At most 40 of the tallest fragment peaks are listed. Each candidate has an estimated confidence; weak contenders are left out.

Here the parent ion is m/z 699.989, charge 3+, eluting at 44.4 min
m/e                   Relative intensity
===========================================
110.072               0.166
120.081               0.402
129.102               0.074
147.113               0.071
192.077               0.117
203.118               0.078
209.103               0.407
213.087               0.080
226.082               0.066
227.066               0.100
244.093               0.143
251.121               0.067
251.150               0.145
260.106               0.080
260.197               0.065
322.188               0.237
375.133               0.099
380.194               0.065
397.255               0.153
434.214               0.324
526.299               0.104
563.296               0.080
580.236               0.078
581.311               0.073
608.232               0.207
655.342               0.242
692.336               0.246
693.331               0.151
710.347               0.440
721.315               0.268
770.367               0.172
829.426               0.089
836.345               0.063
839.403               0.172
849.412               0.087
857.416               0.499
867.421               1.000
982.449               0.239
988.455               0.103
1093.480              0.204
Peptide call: AHLTGTEFMQDPDEEHLK [confident]
Mods: none
Molecular formula: C90H136N24O32S
Share of listed intensity explained: 90%
Source protein: PDZ and LIM domain protein 7 (PDLIM7, Q9NR12)
Position in protein: 171-188
Explained peaks:
147.113	y1
260.197	y2
397.255	y3
526.299	y4
655.342	y5
770.367	y6
867.421	y7
434.214	y7²⁺
982.449	y8
209.103	b2
322.188	b3
710.347	b7
857.416	b8
988.455	b9
129.102	y1-H2O
849.412	y7-H2O
1093.480	y9-NH3
203.118	b4-H2O²⁺
563.296	b6-H2O
692.336	b7-H2O
839.403	b8-H2O
829.426	a8
213.087	int DP
244.093	int QD
251.150	int HL
260.106	int MQ
375.133	int MQD
380.194	int EHL
608.232	int PDEEH
721.315	int PDEEHL
110.072	immonium H
120.081	immonium F

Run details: Species of origin: Homo sapiens. Fragmented by HCD.